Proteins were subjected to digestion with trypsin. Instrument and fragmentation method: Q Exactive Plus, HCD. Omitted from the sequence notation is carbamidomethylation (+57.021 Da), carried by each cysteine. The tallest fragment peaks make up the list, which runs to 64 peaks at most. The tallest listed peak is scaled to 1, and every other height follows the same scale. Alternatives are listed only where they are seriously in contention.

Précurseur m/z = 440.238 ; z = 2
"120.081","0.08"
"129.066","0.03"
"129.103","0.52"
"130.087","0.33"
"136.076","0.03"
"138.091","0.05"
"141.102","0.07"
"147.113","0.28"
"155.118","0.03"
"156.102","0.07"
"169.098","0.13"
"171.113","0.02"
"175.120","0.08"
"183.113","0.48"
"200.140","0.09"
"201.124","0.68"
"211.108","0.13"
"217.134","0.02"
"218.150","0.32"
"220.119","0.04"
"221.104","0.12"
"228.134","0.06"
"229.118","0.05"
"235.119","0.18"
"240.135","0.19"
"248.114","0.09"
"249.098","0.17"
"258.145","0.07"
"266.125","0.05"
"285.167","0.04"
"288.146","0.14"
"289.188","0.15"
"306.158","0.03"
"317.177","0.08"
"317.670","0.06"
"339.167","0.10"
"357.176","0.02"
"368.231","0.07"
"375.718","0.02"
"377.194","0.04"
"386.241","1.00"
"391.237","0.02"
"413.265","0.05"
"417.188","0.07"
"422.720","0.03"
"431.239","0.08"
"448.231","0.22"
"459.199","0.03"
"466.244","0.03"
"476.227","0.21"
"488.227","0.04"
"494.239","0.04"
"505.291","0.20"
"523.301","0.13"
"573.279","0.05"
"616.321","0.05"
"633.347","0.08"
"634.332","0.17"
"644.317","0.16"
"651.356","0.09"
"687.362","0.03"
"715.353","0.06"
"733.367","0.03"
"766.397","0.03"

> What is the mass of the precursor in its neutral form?
In daltons, 878.461, from (m/z − 1.00728) × 2.

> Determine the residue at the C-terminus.
Lysine (K).

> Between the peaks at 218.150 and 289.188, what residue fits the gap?
Gap 71.038: alanine (A), residue mass 71.037.

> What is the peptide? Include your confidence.
EVQHPAAK (confidence 99%)

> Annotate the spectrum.
| m/z | ion |
|---|---|
| 129.103 | y1-H2O |
| 130.087 | y1-NH3 |
| 141.102 | int. PA-CO |
| 147.113 | y1 |
| 169.098 | int. PA |
| 200.140 | y2-H2O |
| 201.124 | a2 |
| 211.108 | b2-H2O |
| 218.150 | y2 |
| 228.134 | int. VQ |
| 229.118 | b2 |
| 235.119 | int. HP |
| 240.135 | int. PAA |
| 266.125 | int. QH |
| 289.188 | y3 |
| 306.158 | int. HPA |
| 317.670 | y6-NH3++ |
| 339.167 | b3-H2O |
| 357.176 | b3 |
| 368.231 | y4-H2O |
| 375.718 | y7++ |
| 377.194 | int. HPAA |
| 386.241 | y4 |
| 431.239 | prec-H2O++ |
| 466.244 | a4 |
| 476.227 | b4-H2O |
| 494.239 | b4 |
| 523.301 | y5 |
| 573.279 | b5-H2O |
| 634.332 | y6-NH3 |
| 644.317 | b6-H2O |
| 651.356 | y6 |
| 715.353 | b7-H2O |
| 733.367 | b7 |